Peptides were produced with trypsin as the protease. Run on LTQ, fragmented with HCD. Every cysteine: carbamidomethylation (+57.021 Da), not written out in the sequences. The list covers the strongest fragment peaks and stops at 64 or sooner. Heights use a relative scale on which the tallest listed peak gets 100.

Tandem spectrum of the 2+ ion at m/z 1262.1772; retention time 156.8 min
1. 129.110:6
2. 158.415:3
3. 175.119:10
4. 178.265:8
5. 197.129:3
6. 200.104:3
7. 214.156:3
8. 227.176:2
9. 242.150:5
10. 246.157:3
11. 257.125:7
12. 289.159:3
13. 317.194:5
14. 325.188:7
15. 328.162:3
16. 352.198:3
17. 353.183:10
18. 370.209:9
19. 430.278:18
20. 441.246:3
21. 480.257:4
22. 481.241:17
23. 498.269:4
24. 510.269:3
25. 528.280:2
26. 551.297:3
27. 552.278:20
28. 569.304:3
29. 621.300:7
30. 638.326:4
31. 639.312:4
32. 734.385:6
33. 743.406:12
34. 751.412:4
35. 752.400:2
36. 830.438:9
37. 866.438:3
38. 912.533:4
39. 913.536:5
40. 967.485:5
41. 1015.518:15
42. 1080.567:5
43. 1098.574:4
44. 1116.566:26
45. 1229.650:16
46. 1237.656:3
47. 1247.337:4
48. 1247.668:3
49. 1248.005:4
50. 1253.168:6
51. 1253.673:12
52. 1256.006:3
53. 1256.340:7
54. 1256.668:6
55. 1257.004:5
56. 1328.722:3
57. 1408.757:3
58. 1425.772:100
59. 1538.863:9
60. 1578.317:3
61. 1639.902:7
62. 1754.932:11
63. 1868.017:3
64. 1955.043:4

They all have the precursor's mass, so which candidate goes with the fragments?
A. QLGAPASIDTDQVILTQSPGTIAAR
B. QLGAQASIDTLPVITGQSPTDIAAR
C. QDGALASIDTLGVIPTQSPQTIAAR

Option B, QLGAQASIDTLPVITGQSPTDIAAR. Matches (b and y ions) = 6 for A, 21 for B and 4 for C.

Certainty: 99%
Peaks accounted for: 175.119 (y1); 197.129 (internal PV); 200.104 (internal AQ); 214.156 (a2); 242.150 (b2); 246.157 (y2); 257.125 (internal GAQ); 317.194 (y3); 328.162 (internal GAQA); 352.198 (b4-H2O); 353.183 (b4-NH3); 370.209 (b4); 430.278 (y4); 480.257 (b5-H2O); 481.241 (b5-NH3); 498.269 (b5); 528.280 (y5-NH3); 551.297 (b6-H2O); 552.278 (b6-NH3); 569.304 (b6); 638.326 (b7-H2O); 639.312 (b7-NH3); 743.406 (y7); 751.412 (b8-H2O); 752.400 (b8-NH3); 830.438 (y8); 866.438 (b9-H2O); 967.485 (b10-H2O); 1015.518 (y10); 1080.567 (b11-H2O); 1098.574 (b11); 1116.566 (y11); 1229.650 (y12); 1253.168 (precursor-H2O²⁺); 1253.673 (precursor-NH3²⁺); 1328.722 (y13); 1408.757 (y14-NH3); 1425.772 (y14); 1538.863 (y15); 1639.902 (y16); 1754.932 (y17); 1868.017 (y18); 1955.043 (y19)